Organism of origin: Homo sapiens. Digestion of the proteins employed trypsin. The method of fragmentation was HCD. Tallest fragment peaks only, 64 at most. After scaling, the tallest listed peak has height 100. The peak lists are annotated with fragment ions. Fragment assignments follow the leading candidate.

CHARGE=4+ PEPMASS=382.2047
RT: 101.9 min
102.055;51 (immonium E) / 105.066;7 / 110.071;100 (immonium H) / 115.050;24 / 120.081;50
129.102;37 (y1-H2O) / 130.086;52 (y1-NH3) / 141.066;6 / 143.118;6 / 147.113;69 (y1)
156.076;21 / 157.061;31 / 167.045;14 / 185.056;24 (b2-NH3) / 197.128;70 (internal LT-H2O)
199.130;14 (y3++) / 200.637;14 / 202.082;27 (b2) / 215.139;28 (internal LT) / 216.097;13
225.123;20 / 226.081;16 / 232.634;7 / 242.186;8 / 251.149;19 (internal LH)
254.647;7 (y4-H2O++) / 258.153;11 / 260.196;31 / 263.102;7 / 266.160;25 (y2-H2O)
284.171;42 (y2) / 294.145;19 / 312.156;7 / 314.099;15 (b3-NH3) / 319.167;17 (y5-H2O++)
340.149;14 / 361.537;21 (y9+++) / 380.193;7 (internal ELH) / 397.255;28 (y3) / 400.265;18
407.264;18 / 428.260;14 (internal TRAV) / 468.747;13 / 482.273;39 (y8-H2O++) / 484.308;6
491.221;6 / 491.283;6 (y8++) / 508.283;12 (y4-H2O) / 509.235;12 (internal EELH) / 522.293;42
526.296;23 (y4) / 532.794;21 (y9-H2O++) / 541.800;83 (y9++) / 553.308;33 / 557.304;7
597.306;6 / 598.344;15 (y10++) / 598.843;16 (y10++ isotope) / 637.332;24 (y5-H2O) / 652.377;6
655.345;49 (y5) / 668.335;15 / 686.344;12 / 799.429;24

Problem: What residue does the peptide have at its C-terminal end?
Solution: Lysine (K)

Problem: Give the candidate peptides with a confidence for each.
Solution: SNELTRAVEELHK (99%)

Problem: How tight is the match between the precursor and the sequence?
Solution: 0.0 ppm, based on a calculated m/z of 382.2047.

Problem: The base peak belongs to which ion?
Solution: For m/z 110.071, the assignment is immonium H: the immonium ion of histidine.

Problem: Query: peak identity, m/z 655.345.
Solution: m/z 655.345 is due to y5, that is, the last 5 residues (EELHK), charge 1+.